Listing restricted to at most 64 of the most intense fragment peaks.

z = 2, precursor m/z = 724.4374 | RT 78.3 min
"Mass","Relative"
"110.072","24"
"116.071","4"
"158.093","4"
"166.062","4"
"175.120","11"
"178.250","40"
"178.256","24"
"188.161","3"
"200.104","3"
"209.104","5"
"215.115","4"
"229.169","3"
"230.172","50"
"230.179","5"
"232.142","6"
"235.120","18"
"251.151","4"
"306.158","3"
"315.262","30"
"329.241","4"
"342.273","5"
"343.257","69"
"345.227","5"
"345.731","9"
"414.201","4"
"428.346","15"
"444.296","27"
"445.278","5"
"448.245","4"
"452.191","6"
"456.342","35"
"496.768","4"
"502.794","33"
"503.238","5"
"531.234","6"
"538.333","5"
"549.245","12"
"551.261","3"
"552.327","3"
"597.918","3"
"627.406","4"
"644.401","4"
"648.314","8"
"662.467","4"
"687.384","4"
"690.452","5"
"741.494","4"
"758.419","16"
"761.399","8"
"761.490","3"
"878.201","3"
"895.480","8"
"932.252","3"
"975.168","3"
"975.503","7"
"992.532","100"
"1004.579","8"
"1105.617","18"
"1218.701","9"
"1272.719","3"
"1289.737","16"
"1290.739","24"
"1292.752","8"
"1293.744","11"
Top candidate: (+229.16)-LIPHAQDVIGR
Confidence: 99%
Calculated monoisotopic mass: 1446.8510 Da | Error: +6.4 ppm | Cleavages seen: 10 of 10 | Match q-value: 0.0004 | Taxon: Desulfitobacterium hafniense
Fragment annotation: imm H = 110.072; y(1)-17 = 158.093; y(1) = 175.120; internal AQ = 200.104; internal HA = 209.104; y(2)-17 = 215.115; whole tag = 230.172; y(2) = 232.142; internal PH = 235.120; internal PHA = 306.158; a(1) = 315.262; b(1) = 343.257; y(3) = 345.227; internal AQDV = 414.201; a(2) = 428.346; y(4) = 444.296; b(6)^2 = 445.278; y(8)^2 = 448.245; internal HAQD = 452.191; b(2) = 456.342; y(9)^2 = 496.768; b(7)^2 = 502.794; internal PHAQD = 549.245; b(8)^2 = 552.327; internal PHAQDV = 648.314; y(6) = 687.384; b(4) = 690.452; y(7) = 758.419; b(5) = 761.490; y(8) = 895.480; y(9)-17 = 975.503; y(9) = 992.532; b(7) = 1004.579; y(10) = 1105.617

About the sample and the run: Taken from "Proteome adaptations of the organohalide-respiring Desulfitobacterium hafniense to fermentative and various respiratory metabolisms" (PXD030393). Sample origin: Desulfitobacterium hafniense DCB-2. Experimental condition: strain: DCB-2; material: cells; extract: OFF-Gel peptide fraction; fraction: 09. Proteolysis: trypsin. Fragmentation was carried out by HCD, with Orbitrap Fusion Lumos as the instrument.